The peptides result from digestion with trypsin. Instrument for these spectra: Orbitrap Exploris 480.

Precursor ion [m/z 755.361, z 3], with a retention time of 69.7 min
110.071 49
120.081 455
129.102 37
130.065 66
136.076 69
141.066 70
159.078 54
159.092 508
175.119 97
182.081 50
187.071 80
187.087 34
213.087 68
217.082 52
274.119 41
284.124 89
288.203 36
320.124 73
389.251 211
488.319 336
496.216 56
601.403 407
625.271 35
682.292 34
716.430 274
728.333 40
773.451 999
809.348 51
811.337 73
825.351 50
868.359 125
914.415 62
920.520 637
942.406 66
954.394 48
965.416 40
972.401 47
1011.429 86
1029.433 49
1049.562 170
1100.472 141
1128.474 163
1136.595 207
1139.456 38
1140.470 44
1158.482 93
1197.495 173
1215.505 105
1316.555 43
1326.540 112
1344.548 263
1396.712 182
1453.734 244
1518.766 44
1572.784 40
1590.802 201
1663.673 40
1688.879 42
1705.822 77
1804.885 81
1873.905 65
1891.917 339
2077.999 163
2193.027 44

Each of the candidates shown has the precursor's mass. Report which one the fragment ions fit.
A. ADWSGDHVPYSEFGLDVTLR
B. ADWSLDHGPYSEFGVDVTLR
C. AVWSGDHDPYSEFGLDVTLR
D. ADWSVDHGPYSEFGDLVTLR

D, ADWSVDHGPYSEFGDLVTLR.

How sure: confident
Fragment assignments:
773.45 → y7
920.52 → y8
159.09 → W immonium
120.08 → F immonium
601.40 → y5
1891.92 → y17
488.32 → y4
716.43 → y6
1344.55 → b12
1453.73 → y13
389.25 → y3
1136.60 → y10
1590.80 → y14
1396.71 → y12
1197.50 → b11-H2O
1049.56 → y9
2078.00 → y18
1128.47 → b10
1100.47 → a10
868.36 → b8
1326.54 → b12-H2O
1215.51 → b11
175.12 → y1
1804.89 → y16
187.07 → b2
1705.82 → y15
811.34 → b7
320.12 → int. FGD
136.08 → Y immonium
1873.91 → y17-H2O
159.08 → a2
217.08 → int. SE
110.07 → H immonium
2193.03 → y19
1316.56 → a12
274.12 → int. WS
965.42 → b9
1663.67 → b15
1572.78 → y14-H2O
288.20 → y2